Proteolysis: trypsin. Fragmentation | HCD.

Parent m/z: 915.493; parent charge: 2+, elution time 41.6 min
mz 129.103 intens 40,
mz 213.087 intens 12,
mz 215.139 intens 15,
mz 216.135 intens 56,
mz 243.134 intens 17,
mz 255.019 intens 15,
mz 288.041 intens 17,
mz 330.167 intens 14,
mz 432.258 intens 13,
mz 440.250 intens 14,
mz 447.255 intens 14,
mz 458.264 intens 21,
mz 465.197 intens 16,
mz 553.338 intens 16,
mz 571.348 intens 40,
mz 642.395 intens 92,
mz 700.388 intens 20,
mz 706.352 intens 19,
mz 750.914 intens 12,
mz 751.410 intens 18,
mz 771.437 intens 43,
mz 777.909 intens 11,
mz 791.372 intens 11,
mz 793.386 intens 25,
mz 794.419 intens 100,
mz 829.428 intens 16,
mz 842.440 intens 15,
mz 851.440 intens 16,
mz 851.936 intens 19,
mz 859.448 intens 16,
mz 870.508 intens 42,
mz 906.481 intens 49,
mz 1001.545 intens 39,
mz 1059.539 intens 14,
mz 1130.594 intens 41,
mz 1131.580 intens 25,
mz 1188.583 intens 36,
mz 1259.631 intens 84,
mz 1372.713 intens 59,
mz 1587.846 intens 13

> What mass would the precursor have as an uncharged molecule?
1828.971 Da, which is the difference m/z − 1.00728 multiplied by 2.

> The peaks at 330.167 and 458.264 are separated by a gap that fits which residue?
A residue mass of 128.095, that of lysine (K), matches the observed gap of 128.097.

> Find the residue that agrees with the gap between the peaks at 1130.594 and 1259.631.
Difference 129.037, in line with glutamate (E) (residue mass 129.043).

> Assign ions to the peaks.
y(13)++ at 794.419 | y(5) at 642.395 | y(10) at 1259.631 | y(11) at 1372.713 | int(SK) at 216.135 | precursor-H2O++ at 906.481 | y(6) at 771.437 | y(7) at 870.508 | y(9) at 1130.594 | b(5) at 571.348 | y(1)-H2O at 129.103 | y(8) at 1001.545 | b(10) at 1188.583 | b(4) at 458.264 | b(6) at 700.388 | y(12)++ M+1 at 751.410 | b(2) at 243.134 | b(7) at 829.428 | b(5)-H2O at 553.338 | a(2) at 215.139 | b(14)++ at 842.440 | b(9) at 1059.539 | b(3) at 330.167 | b(4)-H2O at 440.250 | y(3) at 432.258 | y(13) at 1587.846 | y(12)++ at 750.914 | b(13)++ at 777.909

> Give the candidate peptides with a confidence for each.
IESKIEEMVEPLREK
ID confidence: confident

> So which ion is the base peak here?
m/z 794.419 is identified as y(13)++, representing the last 13 residues (SKIEEMVEPLREK), charge 2+.